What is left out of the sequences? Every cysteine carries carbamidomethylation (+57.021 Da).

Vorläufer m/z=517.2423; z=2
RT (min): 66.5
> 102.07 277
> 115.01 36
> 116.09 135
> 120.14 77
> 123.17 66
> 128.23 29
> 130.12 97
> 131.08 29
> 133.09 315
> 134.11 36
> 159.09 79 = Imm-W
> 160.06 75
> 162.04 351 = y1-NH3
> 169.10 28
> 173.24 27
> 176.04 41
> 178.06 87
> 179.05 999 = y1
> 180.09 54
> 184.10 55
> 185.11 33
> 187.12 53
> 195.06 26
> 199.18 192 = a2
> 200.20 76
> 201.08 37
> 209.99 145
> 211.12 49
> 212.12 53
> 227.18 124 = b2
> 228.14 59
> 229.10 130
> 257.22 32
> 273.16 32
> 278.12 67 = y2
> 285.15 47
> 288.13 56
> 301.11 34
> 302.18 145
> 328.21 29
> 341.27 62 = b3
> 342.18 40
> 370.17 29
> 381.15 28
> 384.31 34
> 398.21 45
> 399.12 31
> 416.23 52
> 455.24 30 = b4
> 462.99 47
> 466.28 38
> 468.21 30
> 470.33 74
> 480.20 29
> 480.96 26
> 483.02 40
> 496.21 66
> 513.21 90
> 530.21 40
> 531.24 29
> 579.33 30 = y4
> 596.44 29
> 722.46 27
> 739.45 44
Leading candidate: LLNNWDVC, highly likely, 95%
PTMs: only the fixed ones
Chemical formula: C45H68N12O14S
Theoretical neutral mass: 1032.4699 Da
Error: +0.2 ppm
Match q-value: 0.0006
Observed mass: 1032.470 Da
Cleavage: one end was not made by the enzyme

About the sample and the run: The peptides come from proteins digested with trypsin. Fragmentation method: HCD. Low-resolution MS/MS; allow 0.5 m/z on fragment masses.